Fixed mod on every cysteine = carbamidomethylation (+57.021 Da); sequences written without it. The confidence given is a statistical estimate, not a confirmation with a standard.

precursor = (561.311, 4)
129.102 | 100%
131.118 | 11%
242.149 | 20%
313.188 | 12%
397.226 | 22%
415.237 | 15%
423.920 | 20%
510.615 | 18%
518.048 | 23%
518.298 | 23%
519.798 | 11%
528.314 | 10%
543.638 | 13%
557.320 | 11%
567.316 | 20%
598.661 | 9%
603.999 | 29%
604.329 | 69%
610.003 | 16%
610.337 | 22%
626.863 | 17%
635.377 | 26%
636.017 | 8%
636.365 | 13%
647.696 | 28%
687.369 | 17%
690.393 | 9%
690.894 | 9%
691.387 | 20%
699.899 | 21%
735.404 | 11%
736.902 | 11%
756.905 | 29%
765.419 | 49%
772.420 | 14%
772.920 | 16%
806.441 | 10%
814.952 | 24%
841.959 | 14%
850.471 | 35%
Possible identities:
* (+42.01)-MKLQAVMETLLQRQQRAR [confident]
Modified residues: acetylation on the N-terminus; Share of listed intensity explained: 63%; Bonds covered: 9 of 17; Protein match: AT-rich interactive domain-containing protein 3A (ARID3A, Q99856); Residues: 1-18; Protein's organism: Homo sapiens; Measured neutral mass: 2241.215 Da; Order not fixed by the main ion series: T9-L10, L11-R18
Annotation: y12++ = 765.419 | y14++ = 850.471 | y12-NH3++ = 756.905 | y16+++ = 647.696 | y10++ = 635.377 | y13++ = 814.952 | y17++++ 13C = 518.298 | y17++++ = 518.048 | b3-H2O = 397.226 | y15+++ 13C = 610.337 | y11++ = 699.899 | internal LQ = 242.149 | y14+++ = 567.316 | y10+++ = 423.920 | y11-NH3++ = 691.387 | y12+++ = 510.615 | y10-NH3++ = 626.863 | y15+++ = 610.003 | b3 = 415.237 | y14-NH3++ = 841.959 | y13+++ = 543.638 | internal LQA = 313.188 | y8-NH3++ = 519.798 | y13-NH3++ = 806.441 | y8++ = 528.314 | y11-H2O++ = 690.894 | y17+++ = 690.393

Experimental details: Species of origin: Homo sapiens. Proteins were cut into peptides with trypsin. Ions fragmented via HCD.